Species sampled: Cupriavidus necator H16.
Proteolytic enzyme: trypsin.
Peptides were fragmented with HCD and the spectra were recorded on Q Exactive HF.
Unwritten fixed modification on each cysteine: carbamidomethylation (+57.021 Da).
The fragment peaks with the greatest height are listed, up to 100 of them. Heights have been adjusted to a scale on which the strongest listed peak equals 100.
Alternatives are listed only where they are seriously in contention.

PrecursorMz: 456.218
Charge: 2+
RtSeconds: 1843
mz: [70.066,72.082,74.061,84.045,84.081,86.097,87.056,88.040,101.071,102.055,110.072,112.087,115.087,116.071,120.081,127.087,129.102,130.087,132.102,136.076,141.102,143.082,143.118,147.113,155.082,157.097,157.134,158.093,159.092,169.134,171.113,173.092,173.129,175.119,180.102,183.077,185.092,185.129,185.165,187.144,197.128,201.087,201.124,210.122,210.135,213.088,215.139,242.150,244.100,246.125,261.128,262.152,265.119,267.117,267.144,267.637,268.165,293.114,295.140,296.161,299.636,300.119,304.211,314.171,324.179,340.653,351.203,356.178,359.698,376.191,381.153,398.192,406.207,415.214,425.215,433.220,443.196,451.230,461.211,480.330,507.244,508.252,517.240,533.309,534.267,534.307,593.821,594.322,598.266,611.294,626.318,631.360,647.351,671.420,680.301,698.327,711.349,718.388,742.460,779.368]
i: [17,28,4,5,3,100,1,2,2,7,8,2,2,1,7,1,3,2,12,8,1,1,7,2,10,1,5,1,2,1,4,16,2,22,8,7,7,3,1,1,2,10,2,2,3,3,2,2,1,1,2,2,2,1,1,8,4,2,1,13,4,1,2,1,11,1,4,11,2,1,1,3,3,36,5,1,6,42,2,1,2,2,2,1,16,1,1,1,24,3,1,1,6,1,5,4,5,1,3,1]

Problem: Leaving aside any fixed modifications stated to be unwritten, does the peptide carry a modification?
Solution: Yes, oxidation on M4.

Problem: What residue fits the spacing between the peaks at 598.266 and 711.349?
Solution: They sit 113.083 apart, and that matches leucine or isoleucine (L/I) (residue mass 113.084).

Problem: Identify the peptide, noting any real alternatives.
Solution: EALM[+15.9949]FER, high, 98%

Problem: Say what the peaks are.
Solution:
imm L/I 86.097
y3 451.230
y4 598.266
y1 175.119
a2 173.092
y4-CH4SO 534.267
b3-H2O 296.161
y5-CH4SO^2 324.179
y5^2 356.178
b2 201.087
y4-CH4SO^2 267.637
a1 102.055
imm F 120.081
b2-H2O 183.077
y5-CH4SO 647.351
b4-H2O 443.196
y5 711.349
imm E-H2O 84.045
int AL-CO 157.134
y4^2 299.636
int AL 185.129
int LM[+15.9949] 261.128
b4 461.211
imm R-NH3 112.087
y3-H2O 433.220
b3 314.171
y6-CH4SO 718.388
y1-NH3 158.093